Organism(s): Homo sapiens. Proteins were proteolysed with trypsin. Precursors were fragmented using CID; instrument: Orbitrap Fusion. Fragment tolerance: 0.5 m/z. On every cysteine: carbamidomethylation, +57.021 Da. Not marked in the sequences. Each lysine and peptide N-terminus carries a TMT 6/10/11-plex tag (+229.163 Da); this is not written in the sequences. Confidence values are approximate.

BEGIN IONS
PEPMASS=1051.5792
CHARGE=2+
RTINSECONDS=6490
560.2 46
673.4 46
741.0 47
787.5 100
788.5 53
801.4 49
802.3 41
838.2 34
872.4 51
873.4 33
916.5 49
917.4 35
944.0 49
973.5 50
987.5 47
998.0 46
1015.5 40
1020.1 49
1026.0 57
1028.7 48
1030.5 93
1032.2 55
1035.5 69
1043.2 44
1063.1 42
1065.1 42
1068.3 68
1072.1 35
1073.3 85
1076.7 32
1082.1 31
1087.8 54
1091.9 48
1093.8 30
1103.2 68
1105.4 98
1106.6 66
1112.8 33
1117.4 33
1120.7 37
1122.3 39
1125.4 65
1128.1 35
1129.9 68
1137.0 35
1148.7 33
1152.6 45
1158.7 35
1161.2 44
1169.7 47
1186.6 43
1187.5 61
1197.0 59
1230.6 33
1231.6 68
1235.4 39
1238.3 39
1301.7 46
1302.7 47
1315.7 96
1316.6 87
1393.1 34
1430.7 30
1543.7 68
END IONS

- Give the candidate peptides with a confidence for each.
  1) CAVLQATGGVEPAGWK: 99%

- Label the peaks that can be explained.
  y5 787.5
b11 1315.7
b8 1030.5
b11 M+1 1316.6
y5 M+1 788.5
b6 872.4
b7 973.5
b5 801.4
y6 916.5
y11 M+1 1302.7
b4 673.4
b3 560.2
y11 1301.7
b10 1186.6
y7 1015.5
y6 M+1 917.4
b6 M+1 873.4
y10 1230.6

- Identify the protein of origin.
  C-type lectin domain family 14 member A (CLEC14A, Q86T13), residues 143 to 158.

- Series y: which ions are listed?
  y5, y6, y7, y10 and y11.